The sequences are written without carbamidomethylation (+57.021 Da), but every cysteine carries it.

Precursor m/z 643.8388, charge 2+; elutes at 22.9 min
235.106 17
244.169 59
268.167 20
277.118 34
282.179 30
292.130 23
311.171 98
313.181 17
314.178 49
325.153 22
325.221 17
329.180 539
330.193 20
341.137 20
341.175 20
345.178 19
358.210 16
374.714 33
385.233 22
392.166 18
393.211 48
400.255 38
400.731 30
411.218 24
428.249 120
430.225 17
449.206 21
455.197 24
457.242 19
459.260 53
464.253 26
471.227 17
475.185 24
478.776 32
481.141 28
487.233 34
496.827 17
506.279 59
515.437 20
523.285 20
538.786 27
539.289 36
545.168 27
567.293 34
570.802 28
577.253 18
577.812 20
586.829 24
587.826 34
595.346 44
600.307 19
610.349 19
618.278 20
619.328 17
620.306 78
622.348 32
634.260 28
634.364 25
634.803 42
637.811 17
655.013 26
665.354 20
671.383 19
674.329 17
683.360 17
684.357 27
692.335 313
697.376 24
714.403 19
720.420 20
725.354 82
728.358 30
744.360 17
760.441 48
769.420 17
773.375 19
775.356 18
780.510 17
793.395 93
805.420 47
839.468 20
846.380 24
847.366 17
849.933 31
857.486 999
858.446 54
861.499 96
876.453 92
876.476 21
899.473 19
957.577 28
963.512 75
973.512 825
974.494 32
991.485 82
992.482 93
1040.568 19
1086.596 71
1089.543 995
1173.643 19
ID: EALPALADMLSR, 99%
Modifications: none
Formula: C55H95N15O18S
Calculated mass: 1285.6700 Da
Share of listed intensity explained: 25%
Bonds covered: 6 of 11
Protein: SLA1 homology domain-containing protein (Amuc_0137, B2ULT7)
Residues: 343-354
Species: Akkermansia muciniphila
Neutral mass: 1285.663 Da
Fragment assignments: 282.179 internal ALP, 358.210 y3-NH3, 393.211 b4-H2O, 411.218 b4, 430.225 y8-NH3++, 464.253 b5-H2O, 506.279 y4, 570.802 y11-NH3++, 595.346 b6, 674.329 y6-H2O, 692.335 y6, 805.420 y7, 858.446 y8-H2O, 876.453 y8, 973.512 y9, 1086.596 y10
Apparently also in the isolation window: LTNVPMLEVLR, charge 2, m/z 642.87; its peaks: 329.180 b3, 428.249 b4, 760.441 y6, 769.420 b7, 857.486 y7

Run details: The specimen is from Akkermansia muciniphila ATCC BAA-835. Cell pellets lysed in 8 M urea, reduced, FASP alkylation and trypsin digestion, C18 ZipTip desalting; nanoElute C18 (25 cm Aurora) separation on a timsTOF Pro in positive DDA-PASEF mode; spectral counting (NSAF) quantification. Sample details: strain: ATCC BAA-835; treatment: monoculture; medium: BHI base medium; material: cell pellet; time: 24 h. Proteolysis was carried out with trypsin. Spectrometer: timsTOF Pro.